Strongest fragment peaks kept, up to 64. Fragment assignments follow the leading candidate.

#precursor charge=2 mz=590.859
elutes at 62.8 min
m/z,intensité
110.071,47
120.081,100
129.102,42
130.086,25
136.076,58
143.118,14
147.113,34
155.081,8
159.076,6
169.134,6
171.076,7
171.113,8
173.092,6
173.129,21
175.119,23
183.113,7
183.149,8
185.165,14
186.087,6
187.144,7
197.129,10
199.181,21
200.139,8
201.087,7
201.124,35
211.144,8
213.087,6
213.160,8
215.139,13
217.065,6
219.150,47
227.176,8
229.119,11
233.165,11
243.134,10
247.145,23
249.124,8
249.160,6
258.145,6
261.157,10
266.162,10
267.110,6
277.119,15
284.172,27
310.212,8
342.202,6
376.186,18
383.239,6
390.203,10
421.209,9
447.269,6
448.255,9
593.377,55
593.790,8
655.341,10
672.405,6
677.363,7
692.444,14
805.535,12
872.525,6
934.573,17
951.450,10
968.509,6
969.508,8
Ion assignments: 147.11 y1 +K | 284.17 y2 +H | 383.24 y3 +V | 593.38 y5 +PL | 692.44 y6 +V | 805.54 y7 +L | 934.57 y8 +E | 247.15 b2 +VF | 376.19 b3 +E | 129.10 y1-H2O | 130.09 y1-NH3 | 266.16 y2-H2O | 219.15 a2 | 169.13 int(VP-CO) | 183.15 int(PL-CO) | 185.17 int(LV-CO) | 197.13 int(VP) | 211.14 int(PL) | 213.16 int(LV) | 215.14 int(EL-CO) | 243.13 int(EL) | 249.12 int(FE-CO) | 277.12 int(FE) | 310.21 int(LVP) | 342.20 int(ELV) | 390.20 int(FEL) | 447.27 int(PLVH) | 110.07 imm H | 120.08 imm F
Top candidate: VFELVPLVHK
Probability correct: 0.99
Modifications: none
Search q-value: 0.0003
From protein: DUF4445 domain-containing protein (GQ588_13850, A0A857DNQ8)
Position in protein: 126-135
Observed mass: 1179.703 Da
Order not shown by the fragments: V1-F2, P6-L7

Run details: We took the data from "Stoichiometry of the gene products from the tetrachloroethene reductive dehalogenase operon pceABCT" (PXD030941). Source species: Dehalobacter restrictus. Proteolytic enzyme: trypsin. Data were collected with HCD fragmentation on Orbitrap Exploris 480.